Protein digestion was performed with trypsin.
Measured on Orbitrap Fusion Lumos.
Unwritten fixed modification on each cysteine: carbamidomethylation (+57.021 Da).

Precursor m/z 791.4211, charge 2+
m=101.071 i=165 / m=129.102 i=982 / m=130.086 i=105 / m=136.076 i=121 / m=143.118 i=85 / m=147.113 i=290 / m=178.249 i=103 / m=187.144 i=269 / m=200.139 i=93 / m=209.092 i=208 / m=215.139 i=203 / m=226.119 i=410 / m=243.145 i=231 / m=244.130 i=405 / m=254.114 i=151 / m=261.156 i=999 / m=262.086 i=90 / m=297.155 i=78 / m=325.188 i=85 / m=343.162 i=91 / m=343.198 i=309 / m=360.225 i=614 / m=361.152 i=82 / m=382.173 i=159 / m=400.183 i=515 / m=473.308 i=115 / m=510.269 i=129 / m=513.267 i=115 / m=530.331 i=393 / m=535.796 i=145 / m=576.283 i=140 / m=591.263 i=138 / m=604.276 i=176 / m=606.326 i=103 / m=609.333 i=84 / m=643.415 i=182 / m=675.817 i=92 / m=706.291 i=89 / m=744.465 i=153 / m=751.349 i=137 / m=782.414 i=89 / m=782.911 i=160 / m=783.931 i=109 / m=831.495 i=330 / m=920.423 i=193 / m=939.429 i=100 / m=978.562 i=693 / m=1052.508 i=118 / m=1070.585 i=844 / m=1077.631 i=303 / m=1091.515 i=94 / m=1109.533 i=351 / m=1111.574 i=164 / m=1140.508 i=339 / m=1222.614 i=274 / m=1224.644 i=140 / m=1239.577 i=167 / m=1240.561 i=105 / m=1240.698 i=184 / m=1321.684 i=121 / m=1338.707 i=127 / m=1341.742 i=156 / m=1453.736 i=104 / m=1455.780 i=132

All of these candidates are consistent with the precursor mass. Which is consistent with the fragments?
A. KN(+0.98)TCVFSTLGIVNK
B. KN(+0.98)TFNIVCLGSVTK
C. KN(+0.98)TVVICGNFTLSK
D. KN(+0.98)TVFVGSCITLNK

Answer A: KN(+0.98)TCVFSTLGIVNK. Matched ions (b and y): 20 for A, 4 for B, 4 for C and 6 for D.

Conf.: 0.98
Explained peaks: 129.102 = y1-H2O | 130.086 = y1-NH3 | 147.113 = y1 | 187.144 = internal TL-CO | 215.139 = internal TL | 226.119 = b2-H2O | 243.145 = y2-H2O | 244.130 = b2 | 261.156 = y2 | 262.086 = internal TC | 343.198 = y3-NH3 | 360.225 = y3 | 361.152 = internal TCV | 473.308 = y4 | 530.331 = y5 | 576.283 = a5 | 604.276 = b5 | 643.415 = y6 | 744.465 = y7 | 751.349 = b6 | 782.414 = prec-H2O++ | 782.911 = prec-NH3++ | 831.495 = y8 | 939.429 = b8 | 978.562 = y9 | 1052.508 = b9 | 1077.631 = y10 | 1091.515 = b10-H2O | 1109.533 = b10 | 1222.614 = b11 | 1321.684 = b12 | 1338.707 = y12 | 1453.736 = y13